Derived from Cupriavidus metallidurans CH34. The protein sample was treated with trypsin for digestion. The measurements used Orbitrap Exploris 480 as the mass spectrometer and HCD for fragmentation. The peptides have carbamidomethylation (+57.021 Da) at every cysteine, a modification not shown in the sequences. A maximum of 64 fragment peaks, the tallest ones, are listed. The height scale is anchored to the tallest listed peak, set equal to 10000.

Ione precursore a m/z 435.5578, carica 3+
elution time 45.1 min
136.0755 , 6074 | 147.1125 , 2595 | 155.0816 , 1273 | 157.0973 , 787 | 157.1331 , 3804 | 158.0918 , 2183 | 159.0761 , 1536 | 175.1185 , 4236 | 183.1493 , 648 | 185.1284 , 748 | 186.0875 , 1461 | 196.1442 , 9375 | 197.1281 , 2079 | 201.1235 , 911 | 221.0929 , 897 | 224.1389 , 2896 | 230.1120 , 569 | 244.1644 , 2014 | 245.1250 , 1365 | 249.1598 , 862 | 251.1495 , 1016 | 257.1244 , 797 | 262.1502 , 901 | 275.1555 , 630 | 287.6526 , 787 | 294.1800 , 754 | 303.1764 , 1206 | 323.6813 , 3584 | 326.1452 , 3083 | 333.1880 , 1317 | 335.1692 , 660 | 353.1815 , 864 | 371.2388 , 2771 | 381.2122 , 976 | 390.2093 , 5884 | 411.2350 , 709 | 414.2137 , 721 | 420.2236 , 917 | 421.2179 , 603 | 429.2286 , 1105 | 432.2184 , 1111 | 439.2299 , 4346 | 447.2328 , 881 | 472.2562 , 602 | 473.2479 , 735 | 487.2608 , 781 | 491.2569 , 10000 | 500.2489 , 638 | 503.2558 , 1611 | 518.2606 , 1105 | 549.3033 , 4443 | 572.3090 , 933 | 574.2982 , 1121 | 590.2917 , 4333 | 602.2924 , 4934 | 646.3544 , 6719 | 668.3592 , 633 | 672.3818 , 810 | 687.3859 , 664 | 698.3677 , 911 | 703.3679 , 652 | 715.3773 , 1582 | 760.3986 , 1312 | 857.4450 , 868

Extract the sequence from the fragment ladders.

Taking the precursor at m/z 435.5578 with its charge of 3+, we get a neutral mass of 1303.652 Da.

y series, read from the C-terminus, beginning at water plus a proton (19.018):
y1 175.1185: +156.1007 = R
y2 303.1764: +128.0579 = Q
y3 432.2184: +129.0420 = E
y4 503.2558: +71.0374 = A
y5 590.2917: +87.0359 = S
y6 703.3679: +113.0762 = L/I
y7 760.3986: +57.0307 = G
y8 857.4450: +97.0464 = P
Taking the last y ion from MH+ leaves 447.21 = a stretch of undetermined residues

b ions in order from the N-terminus, measured from a proton (1.007):
b(n) 157.0973: +156.0900 = a gap, perhaps R, or G + V
b(n) 602.2924: +445.1951 = a stretch of undetermined residues
b(n) 715.3773: +113.0849 = L/I

From b 157.0973, y 857.4450 and the neutral mass: 291.12 = a gap, perhaps Q + Y

Partial sequence: <gap 156.0900><gap 291.12>PGLSAEQR. Mass does not tell L from I, so L stands for either.

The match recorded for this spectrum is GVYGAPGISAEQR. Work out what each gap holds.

Gap 156.0900 -> GV (156.090)
Gap 291.12 -> YGA (291.122)
Peptide mass: 1303.652 Da (calculated).

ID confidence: 0.99
Fragment assignments: immonium Y = 136.0755, b7 = 602.2924, y5 = 590.2917, y1 = 175.1185, y1-NH3 = 158.0918, y4 = 503.2558, b8 = 715.3773, y7 = 760.3986, y2 = 303.1764, a7 = 574.2982, y3 = 432.2184, y8^2 = 429.2286, y8-H2O^2 = 420.2236, y8 = 857.4450, b2 = 157.0973, y3-H2O = 414.2137, a8 = 687.3859, y6 = 703.3679